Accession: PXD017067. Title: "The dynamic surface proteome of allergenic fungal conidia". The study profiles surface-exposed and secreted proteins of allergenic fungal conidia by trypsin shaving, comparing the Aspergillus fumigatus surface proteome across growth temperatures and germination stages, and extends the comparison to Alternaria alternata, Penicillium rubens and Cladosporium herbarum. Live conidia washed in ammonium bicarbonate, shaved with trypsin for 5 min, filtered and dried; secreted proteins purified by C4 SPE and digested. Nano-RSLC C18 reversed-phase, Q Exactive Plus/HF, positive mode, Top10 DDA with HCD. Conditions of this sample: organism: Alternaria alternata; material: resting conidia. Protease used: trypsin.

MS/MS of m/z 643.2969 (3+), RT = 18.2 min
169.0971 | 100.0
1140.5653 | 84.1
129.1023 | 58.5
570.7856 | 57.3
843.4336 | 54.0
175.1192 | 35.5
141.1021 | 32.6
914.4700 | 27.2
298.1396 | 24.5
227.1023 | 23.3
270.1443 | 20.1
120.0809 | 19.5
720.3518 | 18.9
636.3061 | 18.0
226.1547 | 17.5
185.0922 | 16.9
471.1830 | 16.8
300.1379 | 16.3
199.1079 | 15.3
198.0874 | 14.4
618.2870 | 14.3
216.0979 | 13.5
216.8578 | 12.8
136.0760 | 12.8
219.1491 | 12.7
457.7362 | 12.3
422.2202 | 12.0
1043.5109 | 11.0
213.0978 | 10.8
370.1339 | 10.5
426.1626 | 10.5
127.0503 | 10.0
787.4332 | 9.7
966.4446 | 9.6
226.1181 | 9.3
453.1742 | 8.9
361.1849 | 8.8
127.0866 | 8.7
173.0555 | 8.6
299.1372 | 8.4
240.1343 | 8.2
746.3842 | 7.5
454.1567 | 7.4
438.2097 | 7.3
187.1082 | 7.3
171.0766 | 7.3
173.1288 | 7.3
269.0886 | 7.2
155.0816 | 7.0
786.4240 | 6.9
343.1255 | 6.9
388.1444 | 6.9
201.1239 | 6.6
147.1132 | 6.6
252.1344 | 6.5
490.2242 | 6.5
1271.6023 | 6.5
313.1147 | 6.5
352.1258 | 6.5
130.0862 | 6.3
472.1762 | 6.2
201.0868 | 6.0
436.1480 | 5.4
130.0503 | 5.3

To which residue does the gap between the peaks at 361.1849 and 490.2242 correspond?
Taking the difference yields 129.0393, in agreement with glutamate (E), residue mass 129.0426.

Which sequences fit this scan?
GDNTTPAMPEAPKQEADR
Chance of being right: 0.99
Not ruled out: none

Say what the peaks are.
- 141.10: PA-CO internal
- 169.10: PA internal
- 173.06: b2
- 175.12: y1
- 198.09: NT-H2O internal
- 199.11: TP internal
- 201.09: EA internal
- 216.10: NT internal
- 226.15: PK internal
- 227.10: PE internal
- 252.13: TPA-H2O internal
- 269.09: b3-H2O
- 270.14: TPA internal
- 298.14: PEA internal
- 300.14: PAM internal
- 361.18: y3
- 370.13: b4-H2O
- 388.14: b4
- 422.22: y7 2+
- 457.74: y8 2+
- 471.18: b5-H2O
- 490.22: y4
- 570.79: y10 2+
- 618.29: y5
- 636.31: y11 2+
- 720.35: y13 2+
- 746.38: y6
- 843.43: y7
- 914.47: y8
- 1043.51: y9
- 1140.57: y10
- 1271.60: y11

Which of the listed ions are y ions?
y1, y3, y4, y5, y6, y7, y8, y9, y10, y11 and y13.

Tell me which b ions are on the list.
b2 and b4.

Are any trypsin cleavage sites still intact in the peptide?
1, on the C-terminal side of K13.

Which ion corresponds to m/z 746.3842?
m/z 746.3842 corresponds to y6, i.e. the last 6 residues (KQEADR), charge 1+.